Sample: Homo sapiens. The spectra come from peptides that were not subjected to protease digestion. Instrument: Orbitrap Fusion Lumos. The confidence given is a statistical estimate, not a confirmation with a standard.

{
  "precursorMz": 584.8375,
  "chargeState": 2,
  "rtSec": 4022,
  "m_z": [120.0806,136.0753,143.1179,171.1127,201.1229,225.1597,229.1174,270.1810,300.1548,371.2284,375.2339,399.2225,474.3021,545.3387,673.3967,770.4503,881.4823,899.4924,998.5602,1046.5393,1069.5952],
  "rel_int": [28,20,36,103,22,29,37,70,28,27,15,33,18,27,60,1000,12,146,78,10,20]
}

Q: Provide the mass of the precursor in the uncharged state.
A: 1167.660 Da, where the mass equals 2 times (m/z − 1.00728).

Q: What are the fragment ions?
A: 375.2339 = y3, 474.3021 = y4, 545.3387 = y5, 673.3967 = y7, 770.4503 = y8, 899.4924 = y9, 998.5602 = y10, 1069.5952 = y11, 171.1127 = b2, 270.1810 = b3, 399.2225 = b4, 201.1229 = y2-H2O, 881.4823 = y9-H2O, 143.1179 = a2, 371.2284 = a4, 229.1174 = VE internal, 300.1548 = AVE internal

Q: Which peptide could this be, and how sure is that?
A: VAVEPGAAVRSL (secure)

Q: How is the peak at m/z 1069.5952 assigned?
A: The peak at m/z 1069.5952 is assigned to y11, which represents the last 11 residues (AVEPGAAVRSL), charge 1+.

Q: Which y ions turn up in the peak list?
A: y3, y4, y5, y7, y8, y9, y10 and y11.

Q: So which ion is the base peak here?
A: m/z 770.4503 corresponds to y8, i.e. the last 8 residues (PGAAVRSL), charge 1+.

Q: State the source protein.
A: Large ribosomal subunit protein bL36m (MRPL36, Q9P0J6), residues 40 to 51.